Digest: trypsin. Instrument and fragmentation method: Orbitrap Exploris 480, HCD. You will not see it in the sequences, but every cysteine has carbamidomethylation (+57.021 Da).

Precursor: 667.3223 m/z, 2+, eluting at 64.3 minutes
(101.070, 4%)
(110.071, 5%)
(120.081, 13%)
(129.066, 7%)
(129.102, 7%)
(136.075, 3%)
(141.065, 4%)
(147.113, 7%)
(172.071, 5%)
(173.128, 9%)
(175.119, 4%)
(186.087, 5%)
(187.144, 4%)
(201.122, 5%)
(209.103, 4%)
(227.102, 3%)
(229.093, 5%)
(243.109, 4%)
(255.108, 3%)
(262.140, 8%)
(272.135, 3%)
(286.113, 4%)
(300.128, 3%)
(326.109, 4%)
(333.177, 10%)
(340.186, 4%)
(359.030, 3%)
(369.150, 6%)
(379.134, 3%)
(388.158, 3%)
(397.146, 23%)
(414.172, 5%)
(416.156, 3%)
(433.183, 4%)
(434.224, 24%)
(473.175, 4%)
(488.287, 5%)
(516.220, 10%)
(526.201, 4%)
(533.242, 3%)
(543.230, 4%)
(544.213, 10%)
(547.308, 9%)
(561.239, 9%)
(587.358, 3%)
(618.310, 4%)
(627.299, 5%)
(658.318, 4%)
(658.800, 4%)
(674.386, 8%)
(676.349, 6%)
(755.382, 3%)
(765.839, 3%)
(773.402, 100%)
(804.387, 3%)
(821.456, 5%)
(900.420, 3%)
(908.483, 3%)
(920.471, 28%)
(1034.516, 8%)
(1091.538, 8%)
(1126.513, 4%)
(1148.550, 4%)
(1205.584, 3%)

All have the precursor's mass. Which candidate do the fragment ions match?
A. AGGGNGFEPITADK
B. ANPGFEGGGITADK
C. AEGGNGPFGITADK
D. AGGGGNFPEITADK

It's D: AGGGGNFPEITADK.

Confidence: secure, 99%
Peak annotations:
| m/z | ion |
|---|---|
| 773.40 | y7 |
| 920.47 | y8 |
| 434.22 | y4 |
| 397.15 | b6-NH3 |
| 120.08 | immonium F |
| 333.18 | y3 |
| 544.21 | b7-NH3 |
| 561.24 | b7 |
| 547.31 | y5 |
| 1034.52 | y9 |
| 1091.54 | y10 |
| 262.14 | y2 |
| 147.11 | y1 |
| 129.07 | b2 |
| 129.10 | y1-H2O |
| 676.35 | y6 |
| 186.09 | b3 |
| 627.30 | internal-PEITAD |
| 229.09 | internal-GGN |
| 414.17 | b6 |
| 172.07 | internal-GN |
| 543.23 | b7-H2O |
| 658.32 | precursor-H2O^2 |
| 101.07 | a2 |
| 1148.55 | y11 |
| 243.11 | b4 |
| 286.11 | internal-GGGN |
| 340.19 | internal-PEI |
| 272.14 | a5 |
| 1205.58 | y12 |
| 227.10 | internal-PE |
| 300.13 | b5 |
| 900.42 | b10 |